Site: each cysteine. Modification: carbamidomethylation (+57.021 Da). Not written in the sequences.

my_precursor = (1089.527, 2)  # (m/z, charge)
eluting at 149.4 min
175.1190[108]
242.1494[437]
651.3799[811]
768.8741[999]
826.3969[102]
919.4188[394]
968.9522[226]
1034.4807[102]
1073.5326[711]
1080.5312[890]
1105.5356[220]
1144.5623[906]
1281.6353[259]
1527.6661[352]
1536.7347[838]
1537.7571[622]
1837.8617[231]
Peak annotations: y1 (175.12), y5 (651.38), y9 (1073.53), y10 (1144.56), y11 (1281.64), y14 (1536.73), y14++ (768.87), y15++ (826.40), y17++ (919.42), y18++ (968.95), b3 (242.15), b11 (1034.48), b12 (1105.54), b16 (1527.67), precursor-H2O++ (1080.53)
What it could be: {"AGLVGEDGPTHAGSYDLSYLR": "strong, 90%"}
PTMs: none
Chemical formula: C95H144N26O33
Theoretical neutral mass: 2177.0389 Da
Explained intensity: 90%
Protein's organism: Pseudomonas putida
Measured neutral mass: 2177.039 Da
Residues whose order the peaks leave open: A1-L3, G5-E6, G8-T10, G13-D16, L17-L20

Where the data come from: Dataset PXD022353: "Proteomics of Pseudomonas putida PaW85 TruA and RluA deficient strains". Sample: Pseudomonas putida KT2440. Sample details: strain: PaW85 (KT2440 isogenic); material: whole cells; genotype: truA deletion; medium: M9 glucose + casamino acids; time: mid-log phase. The protease used was trypsin. Tandem mass spectra were obtained on LTQ Orbitrap XL.